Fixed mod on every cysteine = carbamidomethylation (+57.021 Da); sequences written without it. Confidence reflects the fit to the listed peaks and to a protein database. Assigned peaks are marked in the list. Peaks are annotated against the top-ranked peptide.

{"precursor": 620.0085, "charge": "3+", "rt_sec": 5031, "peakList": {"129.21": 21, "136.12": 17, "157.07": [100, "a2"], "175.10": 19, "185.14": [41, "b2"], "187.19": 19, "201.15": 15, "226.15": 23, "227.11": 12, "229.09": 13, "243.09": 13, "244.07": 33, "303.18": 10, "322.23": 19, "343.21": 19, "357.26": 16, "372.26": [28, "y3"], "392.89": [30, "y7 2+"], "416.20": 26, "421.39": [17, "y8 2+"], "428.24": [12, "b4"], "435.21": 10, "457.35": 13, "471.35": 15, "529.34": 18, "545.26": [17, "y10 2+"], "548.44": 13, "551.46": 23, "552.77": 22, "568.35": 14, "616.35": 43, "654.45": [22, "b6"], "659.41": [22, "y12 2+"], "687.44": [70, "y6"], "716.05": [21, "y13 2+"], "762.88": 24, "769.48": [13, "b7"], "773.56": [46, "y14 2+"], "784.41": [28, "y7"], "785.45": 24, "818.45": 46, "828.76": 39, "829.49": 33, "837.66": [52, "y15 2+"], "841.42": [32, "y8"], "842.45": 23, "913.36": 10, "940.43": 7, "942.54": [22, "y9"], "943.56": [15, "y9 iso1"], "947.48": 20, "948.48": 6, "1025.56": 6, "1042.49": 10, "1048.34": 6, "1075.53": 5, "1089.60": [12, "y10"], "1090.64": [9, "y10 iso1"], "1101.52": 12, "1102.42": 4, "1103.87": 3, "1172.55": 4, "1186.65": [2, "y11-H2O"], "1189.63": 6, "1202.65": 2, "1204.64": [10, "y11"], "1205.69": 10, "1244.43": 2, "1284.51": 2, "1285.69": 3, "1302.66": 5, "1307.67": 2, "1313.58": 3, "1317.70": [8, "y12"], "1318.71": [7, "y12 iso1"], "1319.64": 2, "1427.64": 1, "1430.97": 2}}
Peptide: ALQDILDFTGPPAFPKK
Match confidence: probable
PTMs: none
Chemical formula: C88H136N20O24
Theoretical neutral mass: 1857.0036 Da
Precursor mass error: +0.0 ppm
Explained intensity: 45%
Backbone bonds with an ion: 11 of 16
Stretches of unproven order: A1-L2, P12-F14, P15-K17

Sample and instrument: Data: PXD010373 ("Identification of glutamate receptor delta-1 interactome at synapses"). The sample material stems from Mus musculus. Experimental condition: strain: Swiss; material: brain synaptic membrane fraction; time: postnatal day 15; extract: immunoprecipitation, on-bead tryptic digest. Enzyme used for proteolysis: trypsin. MS instrument: Orbitrap Fusion Lumos | fragmentation: HCD. Expect fragment mass errors of up to 0.5 m/z.